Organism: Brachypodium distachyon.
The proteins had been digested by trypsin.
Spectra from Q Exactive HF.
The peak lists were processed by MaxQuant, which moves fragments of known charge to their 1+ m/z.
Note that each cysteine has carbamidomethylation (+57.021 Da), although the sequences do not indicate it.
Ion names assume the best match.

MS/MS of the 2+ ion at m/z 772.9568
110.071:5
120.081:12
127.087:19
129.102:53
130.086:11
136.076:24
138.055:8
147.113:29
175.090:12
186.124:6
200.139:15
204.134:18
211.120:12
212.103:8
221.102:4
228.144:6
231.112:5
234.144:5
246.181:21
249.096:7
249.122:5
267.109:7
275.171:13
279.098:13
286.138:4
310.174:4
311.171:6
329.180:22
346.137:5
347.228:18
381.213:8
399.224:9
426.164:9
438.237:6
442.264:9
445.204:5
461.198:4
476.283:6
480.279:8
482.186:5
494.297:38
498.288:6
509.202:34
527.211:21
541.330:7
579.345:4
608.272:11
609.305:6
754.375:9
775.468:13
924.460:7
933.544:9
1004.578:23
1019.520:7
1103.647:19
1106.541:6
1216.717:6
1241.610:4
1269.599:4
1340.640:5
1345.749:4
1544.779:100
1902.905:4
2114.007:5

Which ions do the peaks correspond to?
147.113 y1; 234.144 y2; 381.213 y3; 480.279 y4; 579.345 y5; 775.468 y7; 933.544 y9; 1004.578 y10; 1103.647 y11; 1216.717 y12; 1345.749 y13; 200.139 b2; 329.180 b3; 442.264 b4; 541.330 b5; 129.102 y1-H2O; 130.086 y1-NH3; 311.171 b3-H2O; 120.081 immonium F

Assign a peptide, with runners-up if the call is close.
- AKEIVASAPVVVFSK (prob. 0.99)

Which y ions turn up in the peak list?
y1, y2, y3, y4, y5, y7, y9, y10, y11, y12 and y13.